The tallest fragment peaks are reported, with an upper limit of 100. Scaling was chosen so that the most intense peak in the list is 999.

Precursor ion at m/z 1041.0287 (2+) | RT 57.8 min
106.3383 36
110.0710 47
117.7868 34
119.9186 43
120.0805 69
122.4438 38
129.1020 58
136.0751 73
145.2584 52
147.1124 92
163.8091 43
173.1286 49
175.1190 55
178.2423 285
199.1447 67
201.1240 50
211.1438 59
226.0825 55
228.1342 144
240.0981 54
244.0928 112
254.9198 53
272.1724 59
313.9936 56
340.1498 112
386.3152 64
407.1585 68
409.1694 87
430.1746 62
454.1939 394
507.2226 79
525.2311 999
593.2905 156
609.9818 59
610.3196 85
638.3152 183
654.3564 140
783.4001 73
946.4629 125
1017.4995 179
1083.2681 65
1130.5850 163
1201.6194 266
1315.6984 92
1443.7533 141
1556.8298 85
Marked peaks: y1 +K = 147.1124; y5 = 654.3564; y6 +E = 783.4001; y7 +Y = 946.4629; y8 +A = 1017.4995; y9 +L = 1130.5850; y10 +A = 1201.6194; y12 +EI = 1443.7533; y13 +I = 1556.8298; b3 +[Glu->pyro-Glu]-EDL = 340.1498; b4 +N = 454.1939; b5 +A = 525.2311; b6 +I = 638.3152; y1-H2O = 129.1020; b5-H2O = 507.2226; a6 = 610.3196; int(LN) = 228.1342; int(YEH) = 430.1746; imm H = 110.0710; imm Y = 136.0751
Candidate sequences:
1) [Glu->pyro-Glu]-EDLNAIEIALAYEHLQEK: likely

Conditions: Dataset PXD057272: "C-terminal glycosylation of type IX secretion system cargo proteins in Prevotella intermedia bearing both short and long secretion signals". In terms of species, the sample is from Prevotella intermedia ATCC 25611 = DSM 20706. Sample conditions: strain: ATCC 25611; medium: brain-heart infusion and tryptic soy broth with hemin, vitamin K and cysteine; time: 24 h growth. Proteolytic enzyme: trypsin. Mass spectrometer: Orbitrap Fusion Lumos.